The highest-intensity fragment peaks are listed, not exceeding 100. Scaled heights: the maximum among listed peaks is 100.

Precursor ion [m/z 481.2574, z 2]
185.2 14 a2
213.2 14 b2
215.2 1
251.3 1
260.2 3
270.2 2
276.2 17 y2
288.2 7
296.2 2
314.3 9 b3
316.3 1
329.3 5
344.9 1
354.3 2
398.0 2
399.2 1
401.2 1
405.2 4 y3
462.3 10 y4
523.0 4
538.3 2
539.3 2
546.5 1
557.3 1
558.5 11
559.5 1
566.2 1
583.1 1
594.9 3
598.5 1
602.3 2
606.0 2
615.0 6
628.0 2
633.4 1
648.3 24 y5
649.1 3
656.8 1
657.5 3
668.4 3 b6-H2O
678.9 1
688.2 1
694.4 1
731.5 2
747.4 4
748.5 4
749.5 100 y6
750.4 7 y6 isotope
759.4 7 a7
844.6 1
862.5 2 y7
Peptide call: VITWGETR (99%)
PTMs: none | Error: -2.7 ppm | Share of listed intensity explained: 69% | Bond coverage: 6 of 7 | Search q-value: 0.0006 | From protein: Acetyl-CoA carboxylase biotin carboxylase subunit (B9G79_00425, A0A1Z3N3U8) | Residues: 391-398 | Protein's organism: Bdellovibrio bacteriovorus | Neutral mass: 960.500 Da

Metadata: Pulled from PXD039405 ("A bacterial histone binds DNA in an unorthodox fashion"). Sample details: organism: Bdellovibrio bacteriovorus; material: cells; extract: sucrose gradient top fraction (soluble cytosolic proteins); method: LTQ Orbitrap Velos, CID, 120 min stepped gradient. Digestion was done with trypsin. Spectra were acquired by CID fragmentation. MS2 resolution: low (0.5 m/z tolerance).